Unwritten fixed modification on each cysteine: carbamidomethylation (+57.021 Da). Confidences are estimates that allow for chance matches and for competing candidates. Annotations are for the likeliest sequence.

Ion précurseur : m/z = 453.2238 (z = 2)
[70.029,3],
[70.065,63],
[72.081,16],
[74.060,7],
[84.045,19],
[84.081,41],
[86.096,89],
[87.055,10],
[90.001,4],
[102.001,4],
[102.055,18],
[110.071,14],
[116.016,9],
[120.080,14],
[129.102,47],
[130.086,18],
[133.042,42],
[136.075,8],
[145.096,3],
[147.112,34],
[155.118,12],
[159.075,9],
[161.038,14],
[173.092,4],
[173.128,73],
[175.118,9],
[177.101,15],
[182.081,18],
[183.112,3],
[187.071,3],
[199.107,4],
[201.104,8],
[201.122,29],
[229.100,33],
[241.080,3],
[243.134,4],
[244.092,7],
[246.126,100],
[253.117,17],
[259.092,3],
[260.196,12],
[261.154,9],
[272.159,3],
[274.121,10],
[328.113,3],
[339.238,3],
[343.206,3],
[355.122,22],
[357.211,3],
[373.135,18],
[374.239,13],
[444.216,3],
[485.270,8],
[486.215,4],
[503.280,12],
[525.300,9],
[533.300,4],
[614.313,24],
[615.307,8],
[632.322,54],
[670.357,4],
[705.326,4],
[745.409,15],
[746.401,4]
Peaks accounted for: 84.045 -> imm(E-H2O); 84.081 -> imm(K-NH3); 86.096 -> imm(L/I); 87.055 -> imm(N); 102.055 -> imm(E); 129.102 -> y1-H2O; 130.086 -> y1-NH3; 133.042 -> a1; 147.112 -> y1; 241.080 -> int(EE-H2O); 243.134 -> int(LE); 244.092 -> int(EN); 246.126 -> a2; 259.092 -> int(EE); 260.196 -> y2; 274.121 -> b2; 355.122 -> int(EEN-H2O); 357.211 -> y3-NH3; 373.135 -> int(EEN); 374.239 -> y3; 444.216 -> precursor-H2O++; 485.270 -> y4-H2O; 486.215 -> int(LEEN); 503.280 -> y4; 614.313 -> y5-H2O; 632.322 -> y5; 745.409 -> y6
Proposed sequence: CLEENLK
Est. probability: 99%
Modifications: only the fixed ones
Explained intensity: 58%
Bonds covered: 6 of 6
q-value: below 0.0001
Protein match: Amino acid transporter (MEDL_66542, A0A8S3VD63)
Position in protein: 406-412
Protein's organism: Mytilus edulis

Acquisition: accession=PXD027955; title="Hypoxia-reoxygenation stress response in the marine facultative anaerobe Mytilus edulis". The sample comes from Mytilus edulis. Experimental condition: material: digestive gland mitochondria; extract: phosphoprotein enrichment; treatment: normoxic control. Digestion of the proteins employed trypsin. Which instrument? Q Exactive.